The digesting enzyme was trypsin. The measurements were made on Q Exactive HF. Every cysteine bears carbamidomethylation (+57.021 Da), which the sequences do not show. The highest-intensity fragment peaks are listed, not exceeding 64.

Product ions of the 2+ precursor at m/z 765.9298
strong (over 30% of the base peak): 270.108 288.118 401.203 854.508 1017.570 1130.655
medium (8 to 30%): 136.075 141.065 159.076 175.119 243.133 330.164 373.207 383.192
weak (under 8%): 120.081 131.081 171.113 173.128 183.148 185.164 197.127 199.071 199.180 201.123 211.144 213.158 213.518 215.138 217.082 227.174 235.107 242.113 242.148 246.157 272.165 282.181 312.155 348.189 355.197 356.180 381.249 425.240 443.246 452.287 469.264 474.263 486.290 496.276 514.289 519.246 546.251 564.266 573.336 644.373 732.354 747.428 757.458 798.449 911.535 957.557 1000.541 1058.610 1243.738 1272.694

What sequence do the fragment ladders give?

Taking the precursor at m/z 765.9298 with its charge of 2+, we get a neutral mass of 1529.845 Da.

Start at 19.018 (water plus a proton) and follow the y series from the C-terminus:
y1 175.119: +156.101 = R
y ion 474.263: +299.144 = a mass that would fit L/I + W
y ion 573.336: +99.073 = V
y ion 644.373: +71.037 = A
y ion 757.458: +113.085 = L/I
y ion 854.508: +97.050 = P
y ion 1017.570: +163.062 = Y
y ion 1130.655: +113.085 = L/I
y ion 1243.738: +113.083 = L/I
Subtracting the last y ion from MH+: 287.11 = a mass that would fit T + W

b series read N-terminus first; origin at a proton (1.007):
b2 159.076: +158.069 = a mass that would fit A + S, or G + T
b3 288.118: +129.042 = E
b4 401.203: +113.085 = L/I
b5 514.289: +113.086 = L/I

What the steps support is {158.069}ELLYPLAV{299.144}R; they leave the rest open. Mass does not tell L from I, so L stands for either.

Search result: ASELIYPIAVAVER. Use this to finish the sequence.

158.069 Da is AS, whose residues add up to 158.069.
299.144 Da is AVE, whose residues add up to 299.148.
Calculated mass 1529.845 Da; observed 1529.845 Da.

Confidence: 0.99
Interpreted peaks:
| m/z | ion |
|---|---|
| 175.119 | y1 |
| 474.263 | y4 |
| 573.336 | y5 |
| 644.373 | y6 |
| 757.458 | y7 |
| 854.508 | y8 |
| 1017.570 | y9 |
| 1130.655 | y10 |
| 1243.738 | y11 |
| 159.076 | b2 |
| 288.118 | b3 |
| 401.203 | b4 |
| 514.289 | b5 |
| 1000.541 | y9-NH3 |
| 141.065 | b2-H2O |
| 270.108 | b3-H2O |
| 383.192 | b4-H2O |
| 496.276 | b5-H2O |
| 131.081 | a2 |
| 373.207 | a4 |
| 486.290 | a5 |
| 171.113 | internal AV |
| 183.148 | internal PI-CO |
| 199.071 | internal SE-H2O |
| 199.180 | internal LI-CO |
| 211.144 | internal PI |
| 215.138 | internal EL-CO |
| 217.082 | internal SE |
| 227.174 | internal LI |
| 242.148 | internal AVA |
| 243.133 | internal EL |
| 282.181 | internal PIA |
| 312.155 | internal SEL-H2O |
| 330.164 | internal SEL |
| 381.249 | internal PIAV |
| 443.246 | internal SELI |
| 452.287 | internal PIAVA |
| 136.075 | imm(Y) |